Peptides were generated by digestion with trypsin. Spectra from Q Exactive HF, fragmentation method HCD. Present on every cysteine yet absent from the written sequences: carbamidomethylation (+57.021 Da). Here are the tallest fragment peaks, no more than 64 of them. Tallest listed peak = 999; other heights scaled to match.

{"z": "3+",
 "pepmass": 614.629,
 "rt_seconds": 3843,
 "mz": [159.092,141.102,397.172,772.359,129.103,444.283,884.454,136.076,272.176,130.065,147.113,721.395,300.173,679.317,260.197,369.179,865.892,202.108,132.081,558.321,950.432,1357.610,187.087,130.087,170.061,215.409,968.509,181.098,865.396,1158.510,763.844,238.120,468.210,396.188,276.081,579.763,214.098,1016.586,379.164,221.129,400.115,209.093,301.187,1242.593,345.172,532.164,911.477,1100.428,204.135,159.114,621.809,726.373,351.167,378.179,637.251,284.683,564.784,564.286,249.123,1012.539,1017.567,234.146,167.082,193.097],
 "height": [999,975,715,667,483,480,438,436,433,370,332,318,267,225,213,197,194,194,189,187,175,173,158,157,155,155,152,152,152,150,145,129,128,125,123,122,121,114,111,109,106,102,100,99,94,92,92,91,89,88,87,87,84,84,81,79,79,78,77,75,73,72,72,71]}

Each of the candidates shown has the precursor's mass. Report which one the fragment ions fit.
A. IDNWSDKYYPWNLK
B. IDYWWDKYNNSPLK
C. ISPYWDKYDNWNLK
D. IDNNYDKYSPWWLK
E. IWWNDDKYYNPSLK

Answer: E
b and y ions matched in the spectrum: 2 for A, 4 for B, 2 for C, 2 for D and 11 for E.

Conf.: fairly confident
Peak identities: y1 at 147.11 | y2 at 260.20 | y4 at 444.28 | y5 at 558.32 | y6 at 721.40 | y7 at 884.45 | y8 at 1012.54 | y9^2+ at 564.29 | y10 at 1242.59 | y10^2+ at 621.81 | b2 at 300.17 | y1-H2O at 129.10 | y1-NH3 at 130.09 | a2 at 272.18 | immonium Y at 136.08 | immonium W at 159.09 | y9^2+ iso1 at 564.78